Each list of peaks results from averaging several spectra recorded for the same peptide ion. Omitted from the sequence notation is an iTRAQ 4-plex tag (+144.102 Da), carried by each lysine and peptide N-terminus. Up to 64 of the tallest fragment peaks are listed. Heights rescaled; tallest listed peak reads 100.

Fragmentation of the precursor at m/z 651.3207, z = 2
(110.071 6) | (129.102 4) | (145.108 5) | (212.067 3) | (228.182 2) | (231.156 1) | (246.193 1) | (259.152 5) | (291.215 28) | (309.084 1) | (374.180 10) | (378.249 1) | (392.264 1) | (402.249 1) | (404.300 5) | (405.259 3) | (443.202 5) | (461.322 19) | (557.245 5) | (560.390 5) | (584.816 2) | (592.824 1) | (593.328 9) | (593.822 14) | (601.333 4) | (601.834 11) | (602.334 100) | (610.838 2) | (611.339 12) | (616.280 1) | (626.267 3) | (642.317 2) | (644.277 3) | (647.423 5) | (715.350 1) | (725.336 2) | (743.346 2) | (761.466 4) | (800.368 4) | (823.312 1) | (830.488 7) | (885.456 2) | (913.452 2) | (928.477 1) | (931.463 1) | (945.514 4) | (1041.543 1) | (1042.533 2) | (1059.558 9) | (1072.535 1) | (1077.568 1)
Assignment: NDS(+79.97)NSVGIK
Match confidence: 99%
Elemental formula: C45[13C]6H89N14[15N]2O21P | Monoisotopic mass: 1300.6268 Da | Share of listed intensity explained: 68% | Bond coverage: 8 of 8 | Order not fixed by the main ion series: none
Interpreted peaks:
145.108 intact tag
231.156 a1
259.152 b1
291.215 y1
374.180 b2
404.300 y2
443.202 b3-H3PO4
461.322 y3
557.245 b4-H3PO4
560.390 y4
602.334 precursor-H3PO4 2+
642.317 precursor-H2O 2+
644.277 b5-H3PO4
647.423 y5
743.346 b6-H3PO4
761.466 y6
800.368 b7-H3PO4
823.312 b6-H2O
830.488 y7-H3PO4
913.452 b8-H3PO4
945.514 y8-H3PO4

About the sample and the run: Species of origin: Plasmodium falciparum. The fragmentation method was HCD.